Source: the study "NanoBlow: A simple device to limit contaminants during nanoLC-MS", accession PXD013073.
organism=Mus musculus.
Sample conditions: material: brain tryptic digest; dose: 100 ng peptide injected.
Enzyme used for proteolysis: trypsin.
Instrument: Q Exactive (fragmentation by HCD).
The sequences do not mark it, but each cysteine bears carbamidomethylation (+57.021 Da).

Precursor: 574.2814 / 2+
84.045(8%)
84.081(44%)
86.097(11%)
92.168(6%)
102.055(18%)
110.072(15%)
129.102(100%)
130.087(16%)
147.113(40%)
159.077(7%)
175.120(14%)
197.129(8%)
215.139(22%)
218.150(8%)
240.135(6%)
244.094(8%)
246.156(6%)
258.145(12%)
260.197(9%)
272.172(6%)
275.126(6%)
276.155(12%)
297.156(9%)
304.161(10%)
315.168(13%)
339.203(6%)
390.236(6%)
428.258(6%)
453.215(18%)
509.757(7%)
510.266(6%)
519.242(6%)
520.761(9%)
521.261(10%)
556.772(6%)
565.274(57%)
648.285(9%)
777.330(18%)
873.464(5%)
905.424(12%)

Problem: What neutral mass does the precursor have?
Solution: It comes to 1146.548 Da, via (m/z − 1.00728) × 2.

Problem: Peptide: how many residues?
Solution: Residues: 9.

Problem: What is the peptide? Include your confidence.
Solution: ELKEENEEK
Conf.: 99%

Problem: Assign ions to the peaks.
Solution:
147.113 → y1
276.155 → y2
519.242 → y4
648.285 → y5
777.330 → y6
905.424 → y7
453.215 → y7(2+)
509.757 → y8(2+)
129.102 → y1-H2O
130.087 → y1-NH3
258.145 → y2-H2O
102.055 → a1
215.139 → a2
565.274 → parent-H2O(2+)
244.094 → EN internal
84.045 → imm. E-H2O
84.081 → imm. K-NH3
86.097 → imm. L/I

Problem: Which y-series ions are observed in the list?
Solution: y1, y2, y4, y5, y6, y7 and y8.

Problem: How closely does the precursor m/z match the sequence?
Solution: We calculate m/z 574.2775, so the error is +6.8 ppm.

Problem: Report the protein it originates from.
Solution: Rho-associated protein kinase 2 (Rock2, P70336), residues 882 to 890.